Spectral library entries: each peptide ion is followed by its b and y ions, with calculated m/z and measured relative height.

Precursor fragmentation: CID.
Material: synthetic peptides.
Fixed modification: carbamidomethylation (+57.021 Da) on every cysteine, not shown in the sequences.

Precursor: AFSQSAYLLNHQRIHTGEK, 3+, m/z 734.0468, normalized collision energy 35
1. 991.514,999 "y17^2+"
2. 883.968,579 "y15^2+"
3. 840.469,320 "y7"
4. 804.934,280 "y13^2+"
5. 947.998,280 "y16^2+"
6. 610.318,120 "y10^2+"
7. 723.402,120 "y12^2+"
8. 1027.514,120 "b18^2+"
9. 666.860,110 "y11^2+"
10. 219.113,30 "b2"
11. 306.145,30 "b3"
12. 553.297,30 "y9^2+"
13. 434.203,20 "b4"
14. 484.767,20 "y8^2+"
15. 521.235,20 "b5"
16. 592.273,20 "b6"
17. 815.428,20 "b14^2+"
18. 1065.048,20 "y18^2+"
19. 571.283,10 "y5"
20. 680.836,10 "b12^2+"
21. 684.367,10 "y6"

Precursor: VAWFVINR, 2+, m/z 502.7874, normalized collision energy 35
1. 417.735,999 "y6^2+"
2. 648.383,400 "y5"
3. 402.246,340 "y3"
4. 834.462,290 "y6"
5. 357.192,180 "b3"
6. 603.329,180 "b5"
7. 289.162,120 "y2"
8. 716.413,80 "b6"
9. 171.113,70 "b2"
10. 175.119,40 "y1"
11. 453.253,30 "y7^2+"
12. 905.499,30 "y7"
13. 830.456,20 "b7"

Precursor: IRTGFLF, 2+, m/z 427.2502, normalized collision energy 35
1. 688.414,999 "b6"
2. 166.086,480 "y1"
3. 575.330,170 "b5"
4. 344.711,130 "b6^2+"
5. 584.308,120 "y5"
6. 270.192,110 "b2"
7. 279.170,110 "y2"

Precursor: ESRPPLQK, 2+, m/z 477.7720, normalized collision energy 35
1. 413.251,999 "y7^2+"
2. 808.431,531 "b7"
3. 680.373,361 "b6"
4. 582.361,319 "y5"
5. 373.183,255 "b3"
6. 404.719,170 "b7^2+"
7. 275.171,128 "y2"
8. 147.113,85 "y1"
9. 340.690,21 "b6^2+"
10. 388.255,21 "y3"
11. 470.236,21 "b4"

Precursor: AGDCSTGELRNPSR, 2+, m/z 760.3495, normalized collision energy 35
1. 638.807,999 "y11^2+"
2. 742.432,260 "y6"
3. 696.320,90 "y12^2+"
4. 359.204,50 "y3"
5. 473.247,50 "y4"
6. 629.348,40 "y5"
7. 1161.495,40 "b11"
8. 1047.452,30 "b10"
9. 1345.580,30 "b13"
10. 515.275,20 "y9^2+"
11. 724.831,20 "y13^2+"
12. 558.791,10 "y10^2+"
13. 778.267,10 "b8"

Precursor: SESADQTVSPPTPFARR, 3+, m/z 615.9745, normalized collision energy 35
1. 815.421,999 "y15^2+"
2. 514.785,210 "y9^2+"
3. 736.386,160 "y13^2+"
4. 771.905,130 "y14^2+"
5. 564.320,120 "y10^2+"
6. 471.269,100 "y8^2+"
7. 678.873,100 "y12^2+"
8. 217.082,80 "b2"
9. 490.178,30 "b5"
10. 818.353,30 "b8"
11. 719.284,20 "b7"
12. 905.385,20 "b9"
13. 304.114,10 "b3"

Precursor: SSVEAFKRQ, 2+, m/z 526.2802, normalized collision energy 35
1. 649.378,999 "y5"
2. 439.248,979 "y7^2+"
3. 578.341,879 "y4"
4. 778.421,799 "y6"
5. 431.272,450 "y3"
6. 453.246,420 "b8^2+"
7. 482.764,300 "y8^2+"
8. 303.178,290 "y2"
9. 389.714,270 "y6^2+"
10. 905.484,220 "b8"
11. 403.182,160 "b4"
12. 474.219,160 "b5"
13. 621.288,120 "b6"
14. 877.489,120 "y7"
15. 325.193,90 "y5^2+"
16. 274.140,70 "b3"
17. 375.195,70 "b7^2+"
18. 175.071,40 "b2"
19. 749.383,30 "b7"
20. 289.674,10 "y4^2+"

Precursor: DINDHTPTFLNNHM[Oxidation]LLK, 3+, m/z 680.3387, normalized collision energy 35
1. 946.952,999 "b16^2+"
2. 905.949,833 "y15^2+"
3. 890.410,583 "b15^2+"
4. 791.414,541 "y13^2+"
5. 885.461,541 "y7"
6. 722.884,458 "y12^2+"
7. 672.361,375 "y11^2+"
8. 848.927,375 "y14^2+"
9. 1041.464,333 "b9"
10. 833.868,291 "b14^2+"
11. 499.776,250 "y8^2+"
12. 657.375,250 "y5"
13. 771.418,250 "y6"
14. 696.295,208 "b6"
15. 443.234,166 "y7^2+"
16. 520.316,166 "y4"
17. 521.235,166 "b9^2+"
18. 573.310,166 "y9^2+"
19. 577.777,166 "b10^2+"
20. 595.247,166 "b5"
21. 894.395,166 "b8"
22. 458.188,125 "b4"
23. 623.834,125 "y10^2+"
24. 760.350,125 "b13^2+"
25. 998.545,125 "y8"
26. 229.118,83 "b2"
27. 260.197,83 "y2"
28. 386.213,83 "y6^2+"
29. 634.799,83 "b11^2+"
30. 691.820,83 "b12^2+"
31. 793.348,83 "b7"
32. 1154.548,83 "b10"
33. 1343.714,83 "y11"
34. 343.161,42 "b3"
35. 373.281,42 "y3"

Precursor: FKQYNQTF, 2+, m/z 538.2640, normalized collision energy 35
1. 567.293,999 "b4"
2. 910.442,999 "b7"
3. 509.235,783 "y4"
4. 455.725,725 "b7^2+"
5. 809.394,705 "b6"
6. 800.357,588 "y6"
7. 267.134,568 "y2"
8. 276.171,509 "b2"
9. 166.086,431 "y1"
10. 681.336,353 "b5"
11. 395.193,274 "y3"
12. 404.229,215 "b3"
13. 464.730,157 "y7^2+"
14. 672.299,157 "y5"
15. 405.201,118 "b6^2+"
16. 928.452,78 "y7"